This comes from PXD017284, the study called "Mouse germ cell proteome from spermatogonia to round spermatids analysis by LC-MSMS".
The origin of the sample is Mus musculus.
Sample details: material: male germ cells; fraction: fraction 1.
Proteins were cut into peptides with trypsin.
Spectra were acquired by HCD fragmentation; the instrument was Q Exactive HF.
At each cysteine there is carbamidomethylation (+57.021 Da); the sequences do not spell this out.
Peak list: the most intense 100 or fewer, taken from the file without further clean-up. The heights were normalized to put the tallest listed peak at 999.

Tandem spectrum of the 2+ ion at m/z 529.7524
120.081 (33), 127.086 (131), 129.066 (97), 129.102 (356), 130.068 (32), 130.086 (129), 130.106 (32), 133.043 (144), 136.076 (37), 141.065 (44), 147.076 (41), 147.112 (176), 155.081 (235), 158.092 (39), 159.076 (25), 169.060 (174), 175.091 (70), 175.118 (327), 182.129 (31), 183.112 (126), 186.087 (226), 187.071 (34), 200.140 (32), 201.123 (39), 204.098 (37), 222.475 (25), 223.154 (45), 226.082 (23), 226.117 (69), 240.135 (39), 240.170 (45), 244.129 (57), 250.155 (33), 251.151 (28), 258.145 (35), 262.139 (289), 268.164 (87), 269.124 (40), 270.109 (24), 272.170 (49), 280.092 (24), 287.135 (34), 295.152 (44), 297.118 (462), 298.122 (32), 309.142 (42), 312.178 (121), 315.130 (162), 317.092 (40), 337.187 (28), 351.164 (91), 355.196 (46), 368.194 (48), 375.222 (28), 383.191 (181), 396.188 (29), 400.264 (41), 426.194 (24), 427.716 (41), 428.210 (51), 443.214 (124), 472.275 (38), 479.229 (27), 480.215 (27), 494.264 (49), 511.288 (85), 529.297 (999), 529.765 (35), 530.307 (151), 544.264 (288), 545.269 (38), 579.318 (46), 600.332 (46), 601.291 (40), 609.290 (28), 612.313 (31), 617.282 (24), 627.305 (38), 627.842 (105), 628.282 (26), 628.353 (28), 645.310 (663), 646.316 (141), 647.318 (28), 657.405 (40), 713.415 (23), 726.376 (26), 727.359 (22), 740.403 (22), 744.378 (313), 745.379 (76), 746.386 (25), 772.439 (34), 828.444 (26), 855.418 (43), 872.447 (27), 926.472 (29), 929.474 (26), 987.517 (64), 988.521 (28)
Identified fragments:
| m/z | ion |
|---|---|
| 175.12 | y1 |
| 312.18 | y2 |
| 443.21 | y3 |
| 544.26 | y4 |
| 645.31 | y5 |
| 744.38 | y6 |
| 872.45 | y7 |
| 929.47 | y8 |
| 187.07 | b2 |
| 315.13 | b3 |
| 158.09 | y1-NH3 |
| 295.15 | y2-NH3 |
| 426.19 | y3-NH3 |
| 627.31 | y5-H2O |
| 628.28 | y5-NH3 |
| 726.38 | y6-H2O |
| 727.36 | y6-NH3 |
| 855.42 | y7-NH3 |
| 427.72 | y7-H2O++ |
| 428.21 | y7-NH3++ |
| 169.06 | b2-H2O |
| 297.12 | b3-H2O |
| 396.19 | b4-H2O |
| 159.08 | a2 |
| 287.14 | a3 |
| 183.11 | VT-H2O internal |
| 186.09 | GQ internal |
| 201.12 | VT internal |
| 298.12 | b3-H2O iso1 |
| 545.27 | y4 iso1 |
| 646.32 | y5 iso1 |
| 647.32 | y5 iso2 |
| 745.38 | y6 iso1 |
| 746.39 | y6 iso2 |
Shortlist:
* EGQVTTMHR, 0.99
Chemical formula: C42H71N15O15S
Monoisotopic mass: 1057.4975 Da
Precursor error: -6.8 ppm
Matched intensity: 43%
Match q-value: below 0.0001
From protein: ATP-dependent RNA helicase SUPV3L1, mitochondrial (Supv3l1, Q80YD1)
Location: 480-488
Taxon: Mus musculus